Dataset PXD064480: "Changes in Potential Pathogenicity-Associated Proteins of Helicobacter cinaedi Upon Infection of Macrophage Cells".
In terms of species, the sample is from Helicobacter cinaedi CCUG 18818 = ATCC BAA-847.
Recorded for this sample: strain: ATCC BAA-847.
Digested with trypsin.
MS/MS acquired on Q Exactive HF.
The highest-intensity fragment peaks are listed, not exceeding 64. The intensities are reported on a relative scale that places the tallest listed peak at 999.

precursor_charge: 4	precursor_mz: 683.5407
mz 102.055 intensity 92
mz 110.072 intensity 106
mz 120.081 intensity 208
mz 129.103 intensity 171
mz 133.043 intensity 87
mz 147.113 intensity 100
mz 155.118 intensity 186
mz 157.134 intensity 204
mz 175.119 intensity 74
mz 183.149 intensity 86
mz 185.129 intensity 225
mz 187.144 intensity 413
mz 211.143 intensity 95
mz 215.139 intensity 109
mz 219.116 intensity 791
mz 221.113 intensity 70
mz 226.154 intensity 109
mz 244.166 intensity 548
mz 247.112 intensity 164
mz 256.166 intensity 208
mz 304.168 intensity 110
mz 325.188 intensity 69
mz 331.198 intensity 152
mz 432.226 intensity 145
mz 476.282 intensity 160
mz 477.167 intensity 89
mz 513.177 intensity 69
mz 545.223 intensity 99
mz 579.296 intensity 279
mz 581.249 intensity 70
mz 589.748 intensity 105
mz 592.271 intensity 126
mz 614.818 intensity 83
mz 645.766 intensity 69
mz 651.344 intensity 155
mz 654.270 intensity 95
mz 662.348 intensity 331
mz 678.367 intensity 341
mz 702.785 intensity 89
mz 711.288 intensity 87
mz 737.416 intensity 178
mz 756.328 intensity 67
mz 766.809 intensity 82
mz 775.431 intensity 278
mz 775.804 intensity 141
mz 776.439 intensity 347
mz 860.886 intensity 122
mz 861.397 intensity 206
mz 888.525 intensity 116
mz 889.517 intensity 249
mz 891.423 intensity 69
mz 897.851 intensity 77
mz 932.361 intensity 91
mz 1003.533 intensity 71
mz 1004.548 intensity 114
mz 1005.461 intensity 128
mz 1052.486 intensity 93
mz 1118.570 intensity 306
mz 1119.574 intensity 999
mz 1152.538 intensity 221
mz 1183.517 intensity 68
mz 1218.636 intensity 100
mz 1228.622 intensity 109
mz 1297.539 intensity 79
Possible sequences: {"EMHDN[Deamidated]GAHTLAENEEDC[Carbamidomethyl]VVFGMPK": "85%"}
PTMs: deamidation on N5 and carbamidomethylation on C17; Formula: C113H171N31O42S3; Calculated mass: 2730.1360 Da; Precursor mass error: -0.8 ppm; Share of listed intensity explained: 31%; Backbone bonds with an ion: 12 of 23; Residues whose order the peaks leave open: E1-D4, N5-A11, C17-V18, G21-M22
Annotated peaks: a1 = 102.055, imm H = 110.072, imm F = 120.081, y1-18 = 129.103, imm C(cam) = 133.043, y1 = 147.113, y2-18 = 226.154, y2 = 244.166, internal-VFG = 304.168, y4 = 432.226, b4 = 513.177, b10-18^2 = 545.223, y5 = 579.296, b11^2 = 589.748, b12-17^2 = 645.766, b12^2 = 654.270, y6 = 678.367, b13-17^2 = 702.785, b13^2 = 711.288, b14-18^2 = 766.809, b14^2 = 775.804, y15-17^2 = 860.886, b16^2 = 897.851, y9 = 1052.486